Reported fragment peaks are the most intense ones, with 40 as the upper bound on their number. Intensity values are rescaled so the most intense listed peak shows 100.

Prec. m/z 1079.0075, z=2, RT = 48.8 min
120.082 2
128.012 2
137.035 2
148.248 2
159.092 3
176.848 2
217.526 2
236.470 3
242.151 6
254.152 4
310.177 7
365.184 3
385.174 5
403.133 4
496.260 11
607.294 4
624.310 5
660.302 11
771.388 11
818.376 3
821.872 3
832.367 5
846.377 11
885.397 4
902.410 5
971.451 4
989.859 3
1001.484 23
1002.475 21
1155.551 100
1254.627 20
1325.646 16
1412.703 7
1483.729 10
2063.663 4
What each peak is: 1155.551: y9+; 1002.475: b9+; 1254.627: y10+; 1325.646: y11+; 496.260: y3+; 660.302: internal PSAEFQ; 771.388: y5+; 1483.729: y13+; 310.177: y2+; 1412.703: y12+; 242.151: internal LQ; 624.310: y4+; 385.174: internal PSAE; 832.367: b7+; 971.451: y7+; 607.294: y4-NH3+; 885.397: b8-H2O+; 159.092: W immonium; 120.082: F immonium
Potential peptides:
1. [Acetyl]-TLQC[Carbamidomethyl]EASAVPSAEFQWYK	very strong, 99%
Modifications: acetylation on the N-terminus and carbamidomethylation on C4 | Elemental formula: C97H141N23O31S | Monoisotopic mass: 2155.9885 Da | Error: +5.6 ppm | Share of listed intensity explained: 77% | Organism: Homo sapiens | Residues the ladder does not order: T1-E5, P10-S11, A12-E13, Y17-K18

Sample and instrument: Material from Homo sapiens was analysed. Fragmentation by HCD.